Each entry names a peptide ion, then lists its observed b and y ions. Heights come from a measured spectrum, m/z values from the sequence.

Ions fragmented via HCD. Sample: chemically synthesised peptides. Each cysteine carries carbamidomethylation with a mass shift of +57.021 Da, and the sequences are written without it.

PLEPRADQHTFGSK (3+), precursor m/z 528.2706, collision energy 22
pk 147.11 7 "y1"
pk 211.14 30 "b2"
pk 291.17 4 "y3"
pk 338.67 2 "y6++"
pk 340.19 22 "b3"
pk 390.21 17 "b7++"
pk 402.70 19 "y7++"
pk 437.24 2 "b4"
pk 438.23 4 "y4"
pk 454.24 4 "b8++"
pk 522.76 7 "b9++"
pk 539.28 11 "y5"
pk 573.29 9 "b10++"
pk 573.79 6 "y10++"
pk 622.31 94 "y11++"
pk 675.33 4 "b12++"
pk 676.34 4 "y6"
pk 686.83 100 "y12++"
pk 718.85 11 "b13++"
pk 743.38 78 "y13++"
pk 779.40 19 "b7"
pk 804.40 6 "y7"

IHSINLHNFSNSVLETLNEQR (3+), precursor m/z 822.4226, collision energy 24
pk 175.12 10 "y1"
pk 251.15 67 "b2"
pk 303.18 10 "y2"
pk 338.18 10 "b3"
pk 432.22 10 "y3"
pk 465.25 14 "b8++"
pk 501.76 10 "y8++"
pk 538.79 14 "b9++"
pk 546.26 38 "y4"
pk 565.31 5 "b5"
pk 582.30 10 "b10++"
pk 639.32 19 "b11++"
pk 659.35 24 "y5"
pk 678.39 5 "b6"
pk 682.84 57 "b12++"
pk 732.37 57 "b13++"
pk 760.39 52 "y6"
pk 788.92 43 "b14++"
pk 815.45 10 "b7"
pk 853.44 38 "b15++"
pk 889.44 76 "y7"
pk 894.44 10 "y15++"
pk 903.96 14 "b16++"
pk 1002.52 100 "y8"
pk 1008.00 10 "y17++"
pk 1101.59 14 "y9"
pk 1108.06 71 "y19++"
pk 1188.62 10 "y10"
pk 1302.66 10 "y11"
pk 1389.70 10 "y12"

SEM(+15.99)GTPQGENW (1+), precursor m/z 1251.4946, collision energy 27
pk 505.20 1 "y4"
pk 522.19 6 "b5"
pk 633.26 1 "y5"
pk 730.32 100 "y6"
pk 747.30 5 "b7"
pk 804.32 2 "b8"
pk 831.36 4 "y7"
pk 888.38 2 "y8"
pk 933.36 6 "b9"
pk 1035.42 2 "y9"

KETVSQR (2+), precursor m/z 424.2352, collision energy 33
pk 175.12 21 "y1"
pk 258.14 8 "b2"
pk 303.18 3 "y2"
pk 359.19 2 "b3"
pk 390.21 21 "y3"
pk 489.28 19 "y4"
pk 590.33 100 "y5"
pk 719.37 97 "y6"

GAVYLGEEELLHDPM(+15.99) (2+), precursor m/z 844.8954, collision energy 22
pk 166.05 4 "y1"
pk 228.13 39 "b3"
pk 263.11 52 "y2"
pk 378.13 25 "y3"
pk 391.20 40 "b4"
pk 504.28 50 "b5"
pk 515.19 44 "y4"
pk 561.30 12 "b6"
pk 628.28 22 "y5"
pk 649.80 10 "y11++"
pk 690.35 11 "b7"
pk 731.33 46 "y12++"
pk 741.36 18 "y6"
pk 762.37 5 "b14++"
pk 780.87 9 "y13++"
pk 816.38 3 "y14++"
pk 819.39 8 "b8"
pk 870.40 17 "y7"
pk 948.43 12 "b9"
pk 999.45 22 "y8"
pk 1061.52 13 "b10"
pk 1128.49 15 "y9"
pk 1174.60 12 "b11"
pk 1185.51 100 "y10"
pk 1298.59 32 "y11"
pk 1311.66 11 "b12"
pk 1426.68 19 "b13"
pk 1461.66 9 "y12"

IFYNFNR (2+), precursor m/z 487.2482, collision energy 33
pk 175.12 7 "y1"
pk 261.16 12 "b2"
pk 289.16 3 "y2"
pk 436.23 7 "y3"
pk 550.27 25 "y4"
pk 713.34 100 "y5"
pk 860.40 48 "y6"

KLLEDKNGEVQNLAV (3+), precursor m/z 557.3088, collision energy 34
pk 118.09 78 "y1"
pk 189.12 51 "y2"
pk 242.19 11 "b2"
pk 355.27 18 "b3"
pk 484.31 11 "b4"
pk 514.27 21 "b9++"
pk 563.81 29 "b10++"
pk 599.34 17 "b5"
pk 627.84 33 "b11++"
pk 684.86 100 "b12++"
pk 741.40 15 "b13++"
pk 1027.54 8 "b9"
pk 1126.61 10 "b10"